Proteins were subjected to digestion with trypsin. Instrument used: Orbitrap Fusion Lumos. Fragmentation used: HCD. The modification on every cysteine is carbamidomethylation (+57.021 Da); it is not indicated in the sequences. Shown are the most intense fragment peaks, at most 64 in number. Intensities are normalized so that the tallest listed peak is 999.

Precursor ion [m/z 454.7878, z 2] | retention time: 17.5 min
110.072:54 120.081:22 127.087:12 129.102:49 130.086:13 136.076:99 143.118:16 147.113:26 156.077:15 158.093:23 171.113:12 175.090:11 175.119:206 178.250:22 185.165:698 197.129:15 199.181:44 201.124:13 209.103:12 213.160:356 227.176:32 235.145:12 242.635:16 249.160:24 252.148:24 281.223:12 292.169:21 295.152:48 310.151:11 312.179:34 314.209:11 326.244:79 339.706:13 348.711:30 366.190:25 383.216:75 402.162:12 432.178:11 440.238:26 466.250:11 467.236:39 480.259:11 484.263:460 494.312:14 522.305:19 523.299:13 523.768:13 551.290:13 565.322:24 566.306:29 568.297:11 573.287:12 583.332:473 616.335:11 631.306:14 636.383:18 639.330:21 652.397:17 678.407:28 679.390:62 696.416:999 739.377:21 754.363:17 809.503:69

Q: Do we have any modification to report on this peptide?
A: Negative.

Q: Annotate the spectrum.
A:
- 110.072: Imm-H
- 158.093: y1-NH3
- 175.119: y1
- 185.165: a2
- 199.181: int. IL-CO
- 201.124: int. VT
- 209.103: int. AH
- 213.160: b2
- 227.176: int. IL
- 242.635: y4(2+)
- 292.169: y5(2+)
- 295.152: y2-NH3
- 310.151: int. TAH
- 312.179: y2
- 314.209: int. LVT
- 326.244: b3
- 339.706: y6-H2O(2+)
- 348.711: y6(2+)
- 366.190: y3-NH3
- 383.216: y3
- 466.250: y4-H2O
- 467.236: y4-NH3
- 484.263: y4
- 565.322: y5-H2O
- 566.306: y5-NH3
- 583.332: y5
- 678.407: y6-H2O
- 679.390: y6-NH3
- 696.416: y6
- 809.503: y7

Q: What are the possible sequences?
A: VILVTAHR
Estimated confidence: 99%

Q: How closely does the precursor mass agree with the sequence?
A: The m/z should be 454.7874 in theory, so the error is +0.8 ppm.

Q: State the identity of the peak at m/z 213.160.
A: The signal at m/z 213.160 corresponds to b2, namely the first 2 residues (VI), charge 1+.